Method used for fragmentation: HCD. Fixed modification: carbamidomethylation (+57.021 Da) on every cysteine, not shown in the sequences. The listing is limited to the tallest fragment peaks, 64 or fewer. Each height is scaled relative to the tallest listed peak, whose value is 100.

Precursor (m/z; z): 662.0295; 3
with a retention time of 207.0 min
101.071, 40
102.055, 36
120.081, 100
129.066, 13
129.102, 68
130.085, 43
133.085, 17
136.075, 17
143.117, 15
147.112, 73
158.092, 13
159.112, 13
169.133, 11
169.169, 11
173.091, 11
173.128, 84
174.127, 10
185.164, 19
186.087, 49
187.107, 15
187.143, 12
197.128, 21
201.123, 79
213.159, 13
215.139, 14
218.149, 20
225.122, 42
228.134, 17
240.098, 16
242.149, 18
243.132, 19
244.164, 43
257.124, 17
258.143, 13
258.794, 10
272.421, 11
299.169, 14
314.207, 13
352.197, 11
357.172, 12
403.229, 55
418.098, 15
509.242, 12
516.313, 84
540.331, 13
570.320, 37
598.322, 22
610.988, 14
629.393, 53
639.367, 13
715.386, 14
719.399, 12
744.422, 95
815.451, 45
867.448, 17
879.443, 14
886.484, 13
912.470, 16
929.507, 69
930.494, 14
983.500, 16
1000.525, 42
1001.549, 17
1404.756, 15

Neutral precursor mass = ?
That works out to 1983.067 Da: (m/z − 1.00728) × 3.

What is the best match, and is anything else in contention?
1) TVLQQIDSVANADIINAAK (secure)

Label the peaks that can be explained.
- immonium Q, 101.071
- y1-H2O, 129.102
- y1-NH3, 130.085
- y1, 147.112
- AN-CO internal, 158.092
- SV-CO internal, 159.112
- a2, 173.128
- VL-CO internal, 185.164
- AN internal, 186.087
- SV internal, 187.107
- b2, 201.123
- VL internal, 213.159
- y2, 218.149
- IN internal, 228.134
- LQ internal, 242.149
- QQ internal, 257.124
- SVA internal, 258.143
- INA internal, 299.169
- b3, 314.207
- y4, 403.229
- y5, 516.313
- b5, 570.320
- y6, 629.393
- y7, 744.422
- b8-H2O, 867.448
- y9-NH3, 912.470
- y9, 929.507

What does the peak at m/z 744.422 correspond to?
m/z 744.422 is identified as y7, representing the last 7 residues (DIINAAK), charge 1+.

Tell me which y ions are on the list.
y1, y2, y4, y5, y6, y7 and y9.